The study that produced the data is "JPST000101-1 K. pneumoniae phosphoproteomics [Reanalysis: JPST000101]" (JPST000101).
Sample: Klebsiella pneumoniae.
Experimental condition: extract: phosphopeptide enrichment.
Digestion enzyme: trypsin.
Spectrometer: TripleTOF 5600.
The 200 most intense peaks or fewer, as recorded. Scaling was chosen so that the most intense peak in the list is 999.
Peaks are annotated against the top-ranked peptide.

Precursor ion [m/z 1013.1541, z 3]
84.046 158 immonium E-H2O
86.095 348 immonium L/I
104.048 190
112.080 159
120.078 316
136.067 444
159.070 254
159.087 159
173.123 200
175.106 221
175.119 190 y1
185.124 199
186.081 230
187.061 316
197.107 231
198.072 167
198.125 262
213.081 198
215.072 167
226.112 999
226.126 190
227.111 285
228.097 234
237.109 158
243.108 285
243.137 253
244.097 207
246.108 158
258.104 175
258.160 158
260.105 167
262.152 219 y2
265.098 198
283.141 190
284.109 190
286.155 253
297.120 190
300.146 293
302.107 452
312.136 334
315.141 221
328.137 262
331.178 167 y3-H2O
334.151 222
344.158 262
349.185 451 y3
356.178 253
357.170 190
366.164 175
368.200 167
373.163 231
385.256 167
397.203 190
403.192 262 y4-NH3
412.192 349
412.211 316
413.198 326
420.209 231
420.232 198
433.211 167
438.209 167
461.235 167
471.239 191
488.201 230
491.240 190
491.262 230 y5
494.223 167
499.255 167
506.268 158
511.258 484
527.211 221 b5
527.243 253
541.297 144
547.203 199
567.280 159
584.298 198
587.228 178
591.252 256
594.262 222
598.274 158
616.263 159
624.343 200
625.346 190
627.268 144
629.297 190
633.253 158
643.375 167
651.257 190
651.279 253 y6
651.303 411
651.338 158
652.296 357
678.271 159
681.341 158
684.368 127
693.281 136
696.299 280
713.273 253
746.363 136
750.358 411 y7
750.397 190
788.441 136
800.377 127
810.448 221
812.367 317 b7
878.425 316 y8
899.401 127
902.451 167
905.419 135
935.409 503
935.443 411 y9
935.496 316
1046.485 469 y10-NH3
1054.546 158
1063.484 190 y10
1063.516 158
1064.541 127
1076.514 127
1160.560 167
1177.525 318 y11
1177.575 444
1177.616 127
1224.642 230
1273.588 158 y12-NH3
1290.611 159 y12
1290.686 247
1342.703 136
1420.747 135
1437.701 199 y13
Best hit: DADPQWVIEGLMTGSFLNQGQVC(+57.02)AASSR
ID confidence: 90%
Other possibilities: none
Modifications: carbamidomethylation on C23; Formula: C129H201N37O44S2; Theoretical neutral mass: 3036.4070 Da; Error: +11.0 ppm; Explained intensity: 18%; Bond coverage: 14 of 27; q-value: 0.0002